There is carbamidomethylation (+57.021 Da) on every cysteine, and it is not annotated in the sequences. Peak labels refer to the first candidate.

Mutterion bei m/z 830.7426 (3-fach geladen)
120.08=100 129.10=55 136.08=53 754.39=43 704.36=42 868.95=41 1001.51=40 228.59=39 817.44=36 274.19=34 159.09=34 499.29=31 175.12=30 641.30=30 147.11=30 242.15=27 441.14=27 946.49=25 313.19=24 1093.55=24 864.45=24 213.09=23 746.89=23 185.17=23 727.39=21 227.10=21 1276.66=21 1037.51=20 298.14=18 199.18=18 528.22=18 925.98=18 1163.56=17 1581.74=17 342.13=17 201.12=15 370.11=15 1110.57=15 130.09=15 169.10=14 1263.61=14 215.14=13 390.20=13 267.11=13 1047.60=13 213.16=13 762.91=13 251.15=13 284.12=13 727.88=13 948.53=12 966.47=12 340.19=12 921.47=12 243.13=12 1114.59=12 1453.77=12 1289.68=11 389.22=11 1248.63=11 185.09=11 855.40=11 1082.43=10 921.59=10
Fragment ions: 175.12 y1; 274.19 y2; 389.22 y3; 704.36 y6; 817.44 y7; 946.49 y8; 1093.55 y9; 1581.74 y13; 242.15 b2; 313.19 b3; 298.14 internal-PAE; 340.19 internal-ELP; 342.13 internal-PDE; 120.08 imm F; 159.09 imm W
Interpretation: LQAWPAELPDEFFELTVDDVR (99%)
Formula: C115H168N26O36
Theoretical neutral mass: 2489.2115 Da
Precursor mass error: -2.2 ppm
Share of listed intensity explained: 32%
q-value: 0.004
Source protein: Tether containing UBX domain for GLUT4 (ASPSCR1, Q9BZE9)
Protein positions: 333-353
Species: Homo sapiens
Observed mass: 2489.206 Da
Order not fixed by the main ion series: L1-Q2, W4-L8, P9-F12, T16-D18

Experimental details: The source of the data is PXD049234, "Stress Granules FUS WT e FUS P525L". Sample: Homo sapiens. Proteins were digested with trypsin. Instrument: Orbitrap Exploris 480; fragmentation: HCD.